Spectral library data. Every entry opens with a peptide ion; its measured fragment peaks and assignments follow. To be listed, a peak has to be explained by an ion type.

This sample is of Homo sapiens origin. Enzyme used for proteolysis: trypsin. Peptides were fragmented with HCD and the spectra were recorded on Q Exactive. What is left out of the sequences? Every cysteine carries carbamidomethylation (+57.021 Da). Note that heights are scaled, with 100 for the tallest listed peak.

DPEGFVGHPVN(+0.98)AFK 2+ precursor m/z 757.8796
110.073(46) "imm(H)"
120.082(75) "imm(F)"
129.103(100) "y1-H2O"
130.087(25) "y1-NH3"
147.116(60) "y1"
185.094(36) "a2"
213.089(32) "b2"
294.183(25) "y2"
365.221(20) "y3"
399.161(29) "b4"
431.193(20) "int(PEGF)"
480.251(33) "y4"
518.238(18) "b10++"
530.267(18) "int(PEGFV)"
546.228(29) "b5"
587.306(24) "y11++"
676.370(76) "y6"
700.367(45) "y13++"
839.373(24) "b8"
870.452(46) "y8"
969.509(33) "y9"
1173.594(32) "y11"
Conf.: secure, 98%

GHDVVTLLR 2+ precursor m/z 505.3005
72.082(27) "imm(V)"
74.061(7) "imm(T)"
86.098(100) "imm(L/I)"
88.040(6) "imm(D)"
110.073(19) "imm(H)"
167.095(21) "a2"
175.121(29) "y1"
195.090(48) "b2"
292.110(5) "b3-H2O"
310.117(17) "b3"
409.189(8) "b4"
476.792(8) "y8++"
502.343(8) "y4"
601.411(12) "y5"
700.483(17) "y6"
815.508(38) "y7"
Conf.: secure, 99%